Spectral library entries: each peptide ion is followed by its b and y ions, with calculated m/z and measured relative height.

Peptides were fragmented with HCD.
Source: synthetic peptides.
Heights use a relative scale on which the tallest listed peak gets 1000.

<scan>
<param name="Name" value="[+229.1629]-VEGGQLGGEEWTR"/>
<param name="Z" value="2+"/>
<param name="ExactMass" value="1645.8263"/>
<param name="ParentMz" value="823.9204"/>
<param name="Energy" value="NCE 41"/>
<MZ>1318.6022 1189.5596 1185.5948 1132.5382 1075.5167 1056.5522 947.4581 927.5097 870.4882 834.3741 813.4668 777.3526 720.3311 700.3827 591.2885 572.3242 515.3027 462.2459 458.2812 389.1799 329.2386 276.1666 175.1190</MZ>
<abundance>170 290 140 40 30 200 100 190 170 200 220 90 50 900 320 340 200 500 520 10 630 180 1000</abundance>
<assignment>"y12" "y11" "b10" "y10" "y9" "b9" "y8" "b8" "b7" "y7" "b6" "y6" "y5" "b5" "y4" "b4" "b3" "y3" "b2" "y6(2+)" "b1" "y2" "y1"</assignment>
</scan>

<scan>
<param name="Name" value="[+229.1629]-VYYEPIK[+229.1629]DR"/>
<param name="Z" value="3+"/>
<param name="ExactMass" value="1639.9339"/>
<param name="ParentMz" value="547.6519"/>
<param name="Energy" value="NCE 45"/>
<MZ>1312.7098 1149.6465 994.5447 986.5832 881.4606 857.5406 784.4079 760.4879 733.9184 656.8586 655.3653 647.4038 575.3269 493.7953 492.3019 429.2740 380.7476 329.2386 324.2055 290.1459 175.1190</MZ>
<abundance>70 70 30 50 40 250 330 30 30 70 380 40 40 20 840 310 10 720 20 90 1000</abundance>
<assignment>"y8" "y7" "b6" "y6" "b5" "y5" "b4" "y4" "b8(2+)" "y8(2+)" "b3" "y3" "y7(2+)" "y6(2+)" "b2" "y5(2+)" "y4(2+)" "b1" "y3(2+)" "y2" "y1"</assignment>
</scan>

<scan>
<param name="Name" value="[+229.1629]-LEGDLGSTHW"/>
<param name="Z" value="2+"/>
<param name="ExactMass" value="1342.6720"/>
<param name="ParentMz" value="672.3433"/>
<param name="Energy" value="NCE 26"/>
<MZ>1139.5895 1002.5305 901.4828 872.3897 814.4508 757.4293 700.3413 644.3453 587.2573 570.2983 530.2358 472.2969 443.2037 343.2543 342.1561 205.0972</MZ>
<abundance>70 1000 320 40 150 120 240 460 30 870 30 60 70 50 430 50</abundance>
<assignment>"b9" "b8" "b7" "y8" "b6" "b5" "y6" "b4" "y5" "b9(2+)" "y4" "b2" "y3" "b1" "y2" "y1"</assignment>
</scan>